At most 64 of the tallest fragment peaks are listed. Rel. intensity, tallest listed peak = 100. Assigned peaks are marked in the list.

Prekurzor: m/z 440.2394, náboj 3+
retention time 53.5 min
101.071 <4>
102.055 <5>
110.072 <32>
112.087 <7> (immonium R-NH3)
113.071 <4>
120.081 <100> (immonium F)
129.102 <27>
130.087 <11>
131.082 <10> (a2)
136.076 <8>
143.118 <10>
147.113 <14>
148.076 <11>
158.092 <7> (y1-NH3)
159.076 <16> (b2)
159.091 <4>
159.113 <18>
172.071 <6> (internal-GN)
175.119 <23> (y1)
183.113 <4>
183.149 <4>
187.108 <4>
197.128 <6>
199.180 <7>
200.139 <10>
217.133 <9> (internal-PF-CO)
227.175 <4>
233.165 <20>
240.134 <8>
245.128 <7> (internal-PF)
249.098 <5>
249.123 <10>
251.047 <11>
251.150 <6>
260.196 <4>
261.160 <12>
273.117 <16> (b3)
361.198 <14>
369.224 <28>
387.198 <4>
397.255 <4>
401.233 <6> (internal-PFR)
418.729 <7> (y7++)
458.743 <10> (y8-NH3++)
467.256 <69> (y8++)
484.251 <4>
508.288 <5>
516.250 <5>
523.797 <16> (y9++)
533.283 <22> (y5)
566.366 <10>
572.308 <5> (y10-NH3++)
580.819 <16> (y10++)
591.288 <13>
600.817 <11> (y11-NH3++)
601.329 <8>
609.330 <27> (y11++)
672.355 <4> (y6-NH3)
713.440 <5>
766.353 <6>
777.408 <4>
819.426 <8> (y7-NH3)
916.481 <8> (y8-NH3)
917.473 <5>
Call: TGNLPFRPFGGR [confident]
Share of listed intensity explained: 52%
From protein: SD10041p (IKKepsilon, Q86PE7)
Species: Drosophila melanogaster
Measured neutral mass: 1317.696 Da
Specificity: one end was not made by the enzyme

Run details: The sample originates from Drosophila melanogaster. Digested with trypsin. How were the spectra acquired? On Q Exactive, using HCD.